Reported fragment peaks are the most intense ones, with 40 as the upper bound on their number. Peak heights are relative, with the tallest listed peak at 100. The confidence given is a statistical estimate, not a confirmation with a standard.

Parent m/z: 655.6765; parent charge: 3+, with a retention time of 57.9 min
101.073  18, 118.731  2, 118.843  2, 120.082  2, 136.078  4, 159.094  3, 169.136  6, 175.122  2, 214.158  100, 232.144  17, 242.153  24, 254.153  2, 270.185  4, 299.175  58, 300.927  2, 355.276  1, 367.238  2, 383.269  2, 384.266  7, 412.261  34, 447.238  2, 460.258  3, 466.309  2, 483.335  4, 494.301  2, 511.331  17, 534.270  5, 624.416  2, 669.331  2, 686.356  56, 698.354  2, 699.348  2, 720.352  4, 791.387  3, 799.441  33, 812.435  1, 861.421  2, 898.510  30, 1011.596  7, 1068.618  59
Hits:
#1 LTPGFEAPVYVAWSASNR - 0.90
Modifications: none; Molecular formula: C91H133N23O26; Error: +14.5 ppm; Matched intensity: 5%; Cleavages seen: 5 of 17; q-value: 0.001; Measured neutral mass: 1964.008 Da
What each peak is: 175.122 y1 +R; 447.238 y4 +ASN; 534.270 y5 +S; 720.352 y6 +W; 791.387 y7 +A; 698.354 b7-H2O; 120.082 immonium F; 136.078 immonium Y; 159.094 immonium W

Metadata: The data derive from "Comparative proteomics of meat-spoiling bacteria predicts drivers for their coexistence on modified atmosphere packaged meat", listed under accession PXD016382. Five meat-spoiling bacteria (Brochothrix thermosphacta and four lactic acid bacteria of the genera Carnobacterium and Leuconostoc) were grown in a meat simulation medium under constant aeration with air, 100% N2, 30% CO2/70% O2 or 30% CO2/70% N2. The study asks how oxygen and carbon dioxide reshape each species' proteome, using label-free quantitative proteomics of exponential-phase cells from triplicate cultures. Conditions of this sample: material: bacterial cells; medium: meat simulation medium; time: exponential growth phase. Enzyme used for proteolysis: trypsin. The fragmentation method was HCD, and the measurements were made on Q Exactive HF-X.